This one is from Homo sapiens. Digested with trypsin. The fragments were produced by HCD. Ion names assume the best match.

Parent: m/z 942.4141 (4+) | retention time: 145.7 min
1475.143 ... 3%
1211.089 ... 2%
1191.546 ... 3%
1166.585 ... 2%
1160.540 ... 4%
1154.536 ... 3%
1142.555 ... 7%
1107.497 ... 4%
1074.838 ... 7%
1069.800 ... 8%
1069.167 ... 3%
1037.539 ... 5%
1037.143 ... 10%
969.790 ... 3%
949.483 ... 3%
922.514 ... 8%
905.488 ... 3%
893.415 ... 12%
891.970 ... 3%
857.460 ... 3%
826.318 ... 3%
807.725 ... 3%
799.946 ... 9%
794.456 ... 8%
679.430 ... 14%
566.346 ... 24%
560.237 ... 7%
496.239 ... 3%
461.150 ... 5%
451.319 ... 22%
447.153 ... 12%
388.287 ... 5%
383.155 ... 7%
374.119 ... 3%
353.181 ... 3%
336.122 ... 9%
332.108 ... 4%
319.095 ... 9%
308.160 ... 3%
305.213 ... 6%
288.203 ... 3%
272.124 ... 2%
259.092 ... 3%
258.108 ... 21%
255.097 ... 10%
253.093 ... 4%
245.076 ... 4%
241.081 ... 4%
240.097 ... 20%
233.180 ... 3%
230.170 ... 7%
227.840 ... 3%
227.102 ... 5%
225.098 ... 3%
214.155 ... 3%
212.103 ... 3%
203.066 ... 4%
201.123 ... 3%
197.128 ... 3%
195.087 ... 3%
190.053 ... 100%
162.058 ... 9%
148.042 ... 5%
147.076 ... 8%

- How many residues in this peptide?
  Its length is 26 residues.

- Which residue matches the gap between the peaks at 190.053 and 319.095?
  The two peaks differ by 129.042; this matches glutamate (E), residue mass 129.043.

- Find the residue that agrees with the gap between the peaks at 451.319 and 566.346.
  They sit 115.027 apart, and that matches aspartate (D) (residue mass 115.027).

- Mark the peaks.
  451.319  y(1)
566.346  y(2)
679.430  y(3)
794.456  y(4)
922.514  y(5)
1037.539  y(6)
1166.585  y(7)
799.946  y(8) 2+
857.460  y(9) 2+
1191.546  y(15) 2+
1069.800  y(22) 3+
1107.497  y(23) 3+
190.053  b(1)
319.095  b(2)
447.153  b(3)
560.237  b(4)
905.488  y(5)-NH3
891.970  y(10)-H3PO4 2+
949.483  y(11)-H3PO4 2+
1142.555  y(15)-H3PO4 2+
1211.089  y(16)-H3PO4 2+
255.097  b(2)-CH4SO
383.155  b(3)-CH4SO
496.239  b(4)-CH4SO
162.058  a(1)
195.087  internal HG
201.123  internal LS
203.066  internal SD
225.098  internal DH-CO
240.097  internal EQ-H2O
241.081  internal EE-H2O
245.076  internal DE
253.093  internal DH
258.108  internal EQ
259.092  internal EE
332.108  internal SDE
374.119  internal DEE
461.150  internal SDEE
305.213  whole tag

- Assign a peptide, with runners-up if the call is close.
  [Acetyl]-M[Oxidation]EQLSDEEIDHGAEEDS[Phospho]DK[TMTpro]EDQDLDK[TMTpro] [very strong]

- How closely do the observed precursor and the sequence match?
  Since the calculated m/z is 942.4128, the error works out to +1.4 ppm.

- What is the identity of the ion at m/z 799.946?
  m/z 799.946 is y(8) 2+: the last 8 residues (KEDQDLDK), charge 2+.

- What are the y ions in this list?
  y1, y2, y3, y4, y5, y6, y7, y8, y9, y15, y22 and y23.